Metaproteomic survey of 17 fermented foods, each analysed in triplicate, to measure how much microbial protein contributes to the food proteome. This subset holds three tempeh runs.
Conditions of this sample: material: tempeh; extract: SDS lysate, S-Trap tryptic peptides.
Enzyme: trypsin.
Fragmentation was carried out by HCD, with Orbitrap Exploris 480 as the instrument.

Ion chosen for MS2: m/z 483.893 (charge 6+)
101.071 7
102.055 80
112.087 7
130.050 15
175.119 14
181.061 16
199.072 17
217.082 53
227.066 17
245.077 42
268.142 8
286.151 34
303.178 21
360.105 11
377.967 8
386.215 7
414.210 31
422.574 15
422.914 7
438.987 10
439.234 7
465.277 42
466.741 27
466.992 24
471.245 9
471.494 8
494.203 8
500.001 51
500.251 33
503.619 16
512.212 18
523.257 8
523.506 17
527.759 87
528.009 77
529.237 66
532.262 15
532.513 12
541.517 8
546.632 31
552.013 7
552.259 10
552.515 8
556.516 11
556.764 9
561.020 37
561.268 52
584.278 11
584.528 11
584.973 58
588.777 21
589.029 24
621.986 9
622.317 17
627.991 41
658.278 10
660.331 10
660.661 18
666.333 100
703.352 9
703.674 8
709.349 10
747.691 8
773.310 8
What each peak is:
Q immonium: 101.071
E immonium: 102.055
R-NH3 immonium: 112.087
y1: 175.119
b2-H2O: 268.142
b2: 286.151
int. DED: 360.105
a3: 386.215
b3: 414.210
y11+++: 422.574
y12+++: 465.277
y13+++: 503.619
b4-NH3: 512.212
b4: 529.237
y14+++: 546.632
y15+++: 584.973
y16+++: 627.991
b5: 658.278
y17+++: 666.333
y18+++: 709.349
y19+++: 747.691
b6: 773.310
Peptide call: REQDEDEDEDEDKPRPSRPSQGKR (99%)
Elemental formula: C114H184N40O49
Calculated monoisotopic mass: 2897.3136 Da
Explained intensity: 42%
Neutral mass: 2897.314 Da